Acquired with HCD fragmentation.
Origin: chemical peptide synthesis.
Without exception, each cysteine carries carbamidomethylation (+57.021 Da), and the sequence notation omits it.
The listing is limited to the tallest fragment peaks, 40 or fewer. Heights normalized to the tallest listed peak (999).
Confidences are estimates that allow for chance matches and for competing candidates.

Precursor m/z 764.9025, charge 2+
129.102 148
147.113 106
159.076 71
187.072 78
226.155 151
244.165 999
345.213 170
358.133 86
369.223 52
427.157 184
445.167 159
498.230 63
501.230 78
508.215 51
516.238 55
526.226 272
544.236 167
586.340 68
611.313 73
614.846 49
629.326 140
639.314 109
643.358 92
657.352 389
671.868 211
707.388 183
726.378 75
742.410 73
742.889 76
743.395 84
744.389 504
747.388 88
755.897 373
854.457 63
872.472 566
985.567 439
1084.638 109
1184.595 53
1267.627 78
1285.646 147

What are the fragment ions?
147.11 y1+; 244.17 y2+; 345.21 y3+; 657.35 y6+; 744.39 y7+; 985.57 y9+; 1084.64 y10+; 586.34 y11++; 614.85 y12++; 643.36 y13++; 671.87 y14++; 707.39 y15++; 187.07 b2+; 358.13 b5+; 445.17 b6+; 544.24 b7+; 1184.60 b13+; 1285.65 b14+; 129.10 y1-H2O+; 226.16 y2-H2O+; 726.38 y7-H2O+; 427.16 b6-H2O+; 526.23 b7-H2O+; 639.31 b8-H2O+; 1267.63 b14-H2O+; 159.08 a2+; 516.24 a7+; 755.90 precursor-H2O++

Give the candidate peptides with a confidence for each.
DAGGGSVLKSPSQTPK [99%]

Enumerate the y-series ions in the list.
y1, y2, y3, y6, y7, y9, y10, y11, y12, y13, y14 and y15.

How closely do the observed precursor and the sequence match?
Theory gives m/z 764.9019; the error is then +0.8 ppm.

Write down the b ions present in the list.
b2, b5, b6, b7, b13 and b14.

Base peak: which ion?
At m/z 244.165 the ion is y2+, which denotes the last 2 residues (PK), charge 1+.